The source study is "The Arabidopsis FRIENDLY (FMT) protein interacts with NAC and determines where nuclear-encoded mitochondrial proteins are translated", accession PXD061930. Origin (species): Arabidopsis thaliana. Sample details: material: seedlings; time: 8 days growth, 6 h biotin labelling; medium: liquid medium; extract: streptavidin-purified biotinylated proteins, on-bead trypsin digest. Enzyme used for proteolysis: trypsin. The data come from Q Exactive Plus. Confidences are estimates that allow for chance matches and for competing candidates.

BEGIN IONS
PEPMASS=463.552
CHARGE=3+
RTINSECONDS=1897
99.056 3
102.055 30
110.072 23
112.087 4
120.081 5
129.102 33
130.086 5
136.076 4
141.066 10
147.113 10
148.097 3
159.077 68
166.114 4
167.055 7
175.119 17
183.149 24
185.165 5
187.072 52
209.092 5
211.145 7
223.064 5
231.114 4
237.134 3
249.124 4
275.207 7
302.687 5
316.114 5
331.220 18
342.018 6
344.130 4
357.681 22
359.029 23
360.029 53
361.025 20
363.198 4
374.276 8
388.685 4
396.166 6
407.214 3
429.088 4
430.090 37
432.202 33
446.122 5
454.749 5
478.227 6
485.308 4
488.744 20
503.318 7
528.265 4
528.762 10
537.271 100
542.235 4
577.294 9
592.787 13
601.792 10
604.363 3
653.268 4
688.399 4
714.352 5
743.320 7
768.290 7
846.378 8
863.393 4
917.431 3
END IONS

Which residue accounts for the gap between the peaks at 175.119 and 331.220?
The spacing of 156.101 matches arginine (R), whose residue mass is 156.101.

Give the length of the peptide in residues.
Number of residues: 12.

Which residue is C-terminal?
R (arginine).

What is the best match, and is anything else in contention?
* DAEPISSENDRR: near certain

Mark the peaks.
175.119 (y1) | 331.220 (y2) | 166.114 (y2++) | 388.685 (y6++) | 863.393 (y7) | 432.202 (y7++) | 488.744 (y8++) | 537.271 (y9++) | 601.792 (y10++) | 187.072 (b2) | 316.114 (b3) | 846.378 (y7-NH3) | 528.265 (y9-H2O++) | 528.762 (y9-NH3++) | 592.787 (y10-H2O++) | 159.077 (a2) | 183.149 (int. PI-CO) | 211.145 (int. PI) | 102.055 (immonium E) | 112.087 (immonium R-NH3)

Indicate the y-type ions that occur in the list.
y1, y2, y6, y7, y8, y9 and y10.

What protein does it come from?
Protein kinase domain-containing protein (AN1_LOCUS6378, A0A654EQ67), residues 506 to 517; it is shared, with other genes numbering 10.

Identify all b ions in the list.
b2 and b3.